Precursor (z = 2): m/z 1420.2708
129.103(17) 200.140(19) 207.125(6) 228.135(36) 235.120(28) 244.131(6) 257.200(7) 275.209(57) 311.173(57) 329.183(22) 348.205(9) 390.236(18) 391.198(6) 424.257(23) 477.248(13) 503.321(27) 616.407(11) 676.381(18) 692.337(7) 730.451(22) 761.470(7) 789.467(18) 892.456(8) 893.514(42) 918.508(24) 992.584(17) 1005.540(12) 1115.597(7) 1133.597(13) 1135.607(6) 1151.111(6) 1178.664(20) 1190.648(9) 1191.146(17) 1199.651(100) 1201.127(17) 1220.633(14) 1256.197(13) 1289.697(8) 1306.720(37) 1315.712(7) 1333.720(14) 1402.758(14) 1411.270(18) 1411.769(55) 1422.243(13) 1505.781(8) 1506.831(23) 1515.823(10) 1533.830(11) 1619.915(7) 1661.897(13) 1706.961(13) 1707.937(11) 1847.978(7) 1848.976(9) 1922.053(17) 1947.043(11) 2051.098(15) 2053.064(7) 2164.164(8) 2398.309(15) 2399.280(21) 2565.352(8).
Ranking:
1) NITLPHLESQSLSIQWVYNILDKK (0.98)
Modifications: none; Elemental formula: C130H207N33O38; Bonds covered: 20 of 23; Taxon: Homo sapiens; Precursor neutral mass: 2838.527 Da
Fragment ions: [(275.209, "y(2)"), (390.236, "y(3)"), (503.321, "y(4)"), (616.407, "y(5)"), (730.451, "y(6)"), (893.514, "y(7)"), (992.584, "y(8)"), (1178.664, "y(9)"), (1306.720, "y(10)"), (1506.831, "y(12)"), (1619.915, "y(13)"), (1706.961, "y(14)"), (1922.053, "y(16)"), (2051.098, "y(17)"), (2164.164, "y(18)"), (1151.111, "y(19)++"), (2398.309, "y(20)"), (1199.651, "y(20)++"), (1256.197, "y(21)++"), (228.135, "b(2)"), (329.183, "b(3)"), (676.381, "b(6)"), (789.467, "b(7)"), (918.508, "b(8)"), (1005.540, "b(9)"), (1133.597, "b(10)"), (1220.633, "b(11)"), (1333.720, "b(12)"), (1533.830, "b(14)"), (1661.897, "b(15)"), (1847.978, "b(16)"), (1947.043, "b(17)"), (2565.352, "b(22)"), (129.103, "y(1)-H2O"), (257.200, "y(2)-H2O"), (1289.697, "y(10)-NH3"), (1190.648, "y(20)-H2O++"), (1191.146, "y(20)-NH3++"), (311.173, "b(3)-H2O"), (424.257, "b(4)-H2O"), (1115.597, "b(10)-H2O"), (1315.712, "b(12)-H2O"), (1515.823, "b(14)-H2O"), (200.140, "a(2)"), (761.470, "a(7)"), (1411.270, "prec-H2O++"), (1411.769, "prec-NH3++"), (207.125, "internal PH-CO"), (235.120, "internal PH"), (244.131, "internal DK"), (348.205, "internal LPH"), (391.198, "internal YNI"), (477.248, "internal PHLE"), (692.337, "internal PHLESQ"), (1848.976, "b(16) isotope")]

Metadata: The sample was prepared from Homo sapiens. Proteolysis was carried out with trypsin. Fragmented using HCD.